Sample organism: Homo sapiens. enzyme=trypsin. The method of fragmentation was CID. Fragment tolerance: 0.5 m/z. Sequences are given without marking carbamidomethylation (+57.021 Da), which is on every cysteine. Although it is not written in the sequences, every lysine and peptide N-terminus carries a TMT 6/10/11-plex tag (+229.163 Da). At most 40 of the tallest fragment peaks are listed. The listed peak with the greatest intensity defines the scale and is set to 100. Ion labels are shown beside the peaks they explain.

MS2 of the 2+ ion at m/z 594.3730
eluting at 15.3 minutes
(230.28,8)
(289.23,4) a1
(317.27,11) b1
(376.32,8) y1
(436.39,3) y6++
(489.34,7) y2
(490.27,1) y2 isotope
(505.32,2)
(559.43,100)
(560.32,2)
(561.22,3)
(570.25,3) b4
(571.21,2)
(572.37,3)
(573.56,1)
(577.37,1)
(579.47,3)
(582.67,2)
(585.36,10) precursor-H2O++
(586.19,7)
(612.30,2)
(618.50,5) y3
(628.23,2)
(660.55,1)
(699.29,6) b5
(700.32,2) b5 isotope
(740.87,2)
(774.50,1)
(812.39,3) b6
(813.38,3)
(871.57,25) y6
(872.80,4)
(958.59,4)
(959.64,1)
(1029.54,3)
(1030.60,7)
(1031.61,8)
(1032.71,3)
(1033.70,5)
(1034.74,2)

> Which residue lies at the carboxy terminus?
Residue: lysine (K).

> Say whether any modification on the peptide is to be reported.
None to report.

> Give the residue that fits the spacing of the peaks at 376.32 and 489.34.
The two peaks differ by 113.02; this matches leucine or isoleucine (L/I), residue mass 113.08.

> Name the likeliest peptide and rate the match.
#1 SPGVEIK (prob. 0.95)